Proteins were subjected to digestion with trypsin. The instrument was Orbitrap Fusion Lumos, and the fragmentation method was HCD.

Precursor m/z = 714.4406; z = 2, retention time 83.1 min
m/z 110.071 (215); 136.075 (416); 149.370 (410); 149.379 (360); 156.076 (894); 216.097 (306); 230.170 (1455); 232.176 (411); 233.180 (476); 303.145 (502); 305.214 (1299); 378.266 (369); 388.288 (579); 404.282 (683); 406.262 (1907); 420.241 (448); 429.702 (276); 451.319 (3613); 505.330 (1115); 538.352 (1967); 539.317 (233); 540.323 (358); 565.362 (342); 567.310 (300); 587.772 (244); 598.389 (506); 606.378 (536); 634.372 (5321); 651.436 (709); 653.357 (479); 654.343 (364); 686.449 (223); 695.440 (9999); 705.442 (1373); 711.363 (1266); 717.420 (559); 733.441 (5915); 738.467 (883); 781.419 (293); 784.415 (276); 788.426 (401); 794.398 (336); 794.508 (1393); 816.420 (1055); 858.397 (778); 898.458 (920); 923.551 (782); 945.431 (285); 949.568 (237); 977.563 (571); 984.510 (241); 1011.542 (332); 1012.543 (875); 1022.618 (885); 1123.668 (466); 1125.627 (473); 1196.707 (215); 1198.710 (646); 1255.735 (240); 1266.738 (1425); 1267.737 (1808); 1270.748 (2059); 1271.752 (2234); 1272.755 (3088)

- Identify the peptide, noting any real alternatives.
  (+304.21)-TVEVPFK(+304.21)
Probability correct: 99%

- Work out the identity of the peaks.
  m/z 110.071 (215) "?"; 136.075 (416) "?"; 149.370 (410) "?"; 149.379 (360) "?"; 156.076 (894) "?"; 216.097 (306) "?"; 230.170 (1455) "?"; 232.176 (411) "?"; 233.180 (476) "?"; 303.145 (502) "?"; 305.214 (1299) "cleaved tag"; 378.266 (369) "a(1)"; 388.288 (579) "?"; 404.282 (683) "?"; 406.262 (1907) "b(1)"; 420.241 (448) "?"; 429.702 (276) "?"; 451.319 (3613) "y(1)"; 505.330 (1115) "b(2)"; 538.352 (1967) "?"; 539.317 (233) "?"; 540.323 (358) "?"; 565.362 (342) "?"; 567.310 (300) "?"; 587.772 (244) "?"; 598.389 (506) "y(2)"; 606.378 (536) "a(3)"; 634.372 (5321) "b(3)"; 651.436 (709) "?"; 653.357 (479) "?"; 654.343 (364) "?"; 686.449 (223) "?"; 695.440 (9999) "y(3)"; 705.442 (1373) "a(4)"; 711.363 (1266) "?"; 717.420 (559) "?"; 733.441 (5915) "b(4)"; 738.467 (883) "?"; 781.419 (293) "?"; 784.415 (276) "?"; 788.426 (401) "?"; 794.398 (336) "?"; 794.508 (1393) "y(4)"; 816.420 (1055) "?"; 858.397 (778) "?"; 898.458 (920) "?"; 923.551 (782) "y(5)"; 945.431 (285) "?"; 949.568 (237) "a(6)"; 977.563 (571) "b(6)"; 984.510 (241) "?"; 1011.542 (332) "?"; 1012.543 (875) "?"; 1022.618 (885) "y(6)"; 1123.668 (466) "?"; 1125.627 (473) "?"; 1196.707 (215) "?"; 1198.710 (646) "?"; 1255.735 (240) "?"; 1266.738 (1425) "?"; 1267.737 (1808) "?"; 1270.748 (2059) "?"; 1271.752 (2234) "?"; 1272.755 (3088) "?"